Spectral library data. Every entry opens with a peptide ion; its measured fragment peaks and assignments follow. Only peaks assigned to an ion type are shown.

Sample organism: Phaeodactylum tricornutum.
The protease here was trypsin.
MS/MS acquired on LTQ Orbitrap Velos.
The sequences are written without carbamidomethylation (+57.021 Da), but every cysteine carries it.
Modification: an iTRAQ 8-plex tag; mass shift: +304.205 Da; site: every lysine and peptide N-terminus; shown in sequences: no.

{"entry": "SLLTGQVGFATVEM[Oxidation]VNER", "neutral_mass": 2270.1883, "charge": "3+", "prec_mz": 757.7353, "ions": [[175.119, 21, "y1"], [186.087, 13, "int(GQ)"], [287.135, 16, "y2-NH3"], [392.242, 11, "b1"], [418.204, 13, "y3"], [505.325, 31, "b2"], [517.271, 10, "y4"], [600.305, 14, "y5-CH4SO"], [618.409, 59, "b3"], [664.307, 14, "y5"], [719.459, 30, "b4"], [729.353, 32, "y6-CH4SO"], [776.478, 23, "b5"], [793.352, 48, "y6"], [828.418, 20, "y7-CH4SO"], [892.417, 21, "y7"], [904.537, 100, "b6"], [929.467, 32, "y8-CH4SO"], [993.468, 34, "y8"], [1000.505, 25, "y9-CH4SO"], [1003.606, 17, "b7"], [1060.628, 52, "b8"], [1064.506, 29, "y9"], [1204.596, 29, "y11-CH4SO"], [1268.594, 24, "y11"]]}
Certainty: 99%

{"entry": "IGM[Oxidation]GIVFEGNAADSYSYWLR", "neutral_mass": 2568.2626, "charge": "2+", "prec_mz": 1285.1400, "ions": [[136.076, 10, "imm(Y)"], [158.092, 7, "y1-NH3"], [159.091, 12, "imm(W)"], [175.119, 52, "y1"], [271.178, 8, "y2-NH3"], [305.210, 23, "intact tag"], [390.299, 23, "a1"], [418.294, 61, "b1"], [457.257, 13, "y3-NH3"], [475.316, 24, "b2"], [615.377, 19, "b4-CH4SO"], [637.343, 9, "y4"], [679.362, 7, "b4"], [724.380, 8, "y5"], [728.461, 16, "b5-CH4SO"], [792.456, 8, "b5"], [827.530, 9, "b6-CH4SO"], [956.464, 8, "y7-H2O"], [974.473, 100, "y7"], [1089.496, 7, "y8"], [1231.568, 11, "y10"], [1345.606, 8, "y11"], [1402.638, 32, "y12"], [1531.662, 9, "y13"], [1678.755, 16, "y14"], [1777.818, 9, "y15"]]}
Certainty: 99%

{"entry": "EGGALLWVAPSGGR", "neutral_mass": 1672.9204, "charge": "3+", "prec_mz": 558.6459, "ions": [[159.091, 100, "imm(W)"], [175.119, 37, "y1"], [237.127, 17, "y5 2+"], [305.210, 35, "intact tag"], [376.194, 13, "y4"], [473.247, 61, "y5"], [544.283, 74, "y6"], [619.330, 54, "b4"], [643.351, 50, "y7"], [732.416, 71, "b5"], [829.433, 33, "y8"], [845.498, 80, "b6"], [1031.584, 14, "b7"]]}
Certainty: 99%

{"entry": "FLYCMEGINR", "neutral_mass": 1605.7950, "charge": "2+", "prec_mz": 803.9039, "ions": [[112.087, 21, "imm(R-NH3)"], [133.043, 26, "imm(C(cam))"], [136.076, 38, "imm(Y)"], [158.092, 20, "y1-NH3"], [175.119, 95, "y1"], [272.135, 43, "y2-NH3"], [289.162, 17, "y2"], [292.078, 18, "int(CM)"], [305.211, 19, "intact tag"], [324.101, 24, "int(YC)"], [421.121, 16, "int(CME)"], [424.287, 34, "a1"], [437.184, 17, "int(LYC)"], [452.280, 100, "b1"], [459.268, 78, "y4"], [478.144, 17, "int(CMEG)"], [565.365, 32, "b2"], [588.308, 15, "y5"], [719.350, 19, "y6"], [728.426, 15, "b3"], [879.380, 38, "y7"], [1042.444, 48, "y8"], [1155.528, 49, "y9"]]}
Certainty: 99%

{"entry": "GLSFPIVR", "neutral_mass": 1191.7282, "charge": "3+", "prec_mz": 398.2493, "ions": [[158.092, 2, "y1-NH3"], [175.119, 15, "y1"], [183.149, 12, "int(PI-CO)"], [211.144, 8, "int(PI)"], [242.666, 33, "y4 2+"], [257.161, 7, "y2-NH3"], [274.187, 11, "y2"], [305.210, 2, "intact tag"], [310.213, 2, "int(PIV)"], [316.199, 1, "y5 2+"], [362.232, 42, "b1"], [370.245, 2, "y3-NH3"], [387.271, 21, "y3"], [447.321, 12, "a2"], [467.297, 9, "y4-NH3"], [475.315, 23, "b2"], [484.324, 100, "y4"], [534.351, 7, "a3"], [544.337, 37, "b3-H2O"], [562.347, 28, "b3"], [631.391, 10, "y5"], [681.424, 3, "a4"], [691.408, 2, "b4-H2O"], [709.414, 3, "b4"], [718.424, 12, "y6"]]}
Certainty: 99%